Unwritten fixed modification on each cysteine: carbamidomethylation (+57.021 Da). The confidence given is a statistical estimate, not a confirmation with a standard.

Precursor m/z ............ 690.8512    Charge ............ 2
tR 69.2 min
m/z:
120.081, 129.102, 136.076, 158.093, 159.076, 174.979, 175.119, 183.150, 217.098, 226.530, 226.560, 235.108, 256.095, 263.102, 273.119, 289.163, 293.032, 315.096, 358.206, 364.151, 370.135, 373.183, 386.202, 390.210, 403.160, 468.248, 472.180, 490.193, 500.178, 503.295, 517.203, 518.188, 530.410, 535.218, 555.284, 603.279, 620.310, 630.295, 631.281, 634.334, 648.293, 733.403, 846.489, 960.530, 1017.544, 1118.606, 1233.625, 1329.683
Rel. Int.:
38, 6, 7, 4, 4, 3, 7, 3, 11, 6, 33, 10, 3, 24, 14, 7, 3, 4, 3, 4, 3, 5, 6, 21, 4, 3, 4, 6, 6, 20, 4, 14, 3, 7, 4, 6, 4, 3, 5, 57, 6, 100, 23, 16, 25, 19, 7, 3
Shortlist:
1. FDTGNIVMITGGR, probability 0.99
PTMs: none | Elemental formula: C59H97N17O19S | Calculated monoisotopic mass: 1379.6867 Da | Error: +0.8 ppm | Intensity explained: 78% | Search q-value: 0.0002 | Observed mass: 1379.688 Da
Interpreted peaks: [(120.081, "imm. F"), (158.093, "y1-NH3+"), (159.076, "internal TG"), (175.119, "y1+"), (235.108, "a2+"), (263.102, "b2+"), (273.119, "internal TGN"), (289.163, "y3+"), (364.151, "b3+"), (373.183, "y4-NH3+"), (386.202, "internal TGNI"), (390.210, "y4+"), (403.160, "b4-H2O+"), (503.295, "y5+"), (517.203, "b5-H2O+"), (518.188, "b5-NH3+"), (535.218, "b5+"), (630.295, "b6-H2O+"), (634.334, "y6+"), (648.293, "b6+"), (733.403, "y7+"), (846.489, "y8+"), (960.530, "y9+"), (1017.544, "y10+"), (1118.606, "y11+"), (1233.625, "y12+")]

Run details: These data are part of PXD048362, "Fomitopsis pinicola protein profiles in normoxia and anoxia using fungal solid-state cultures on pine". The specimen is from Fomitopsis pinicola. The sample was digested using trypsin. Instrument = Orbitrap Exploris 480.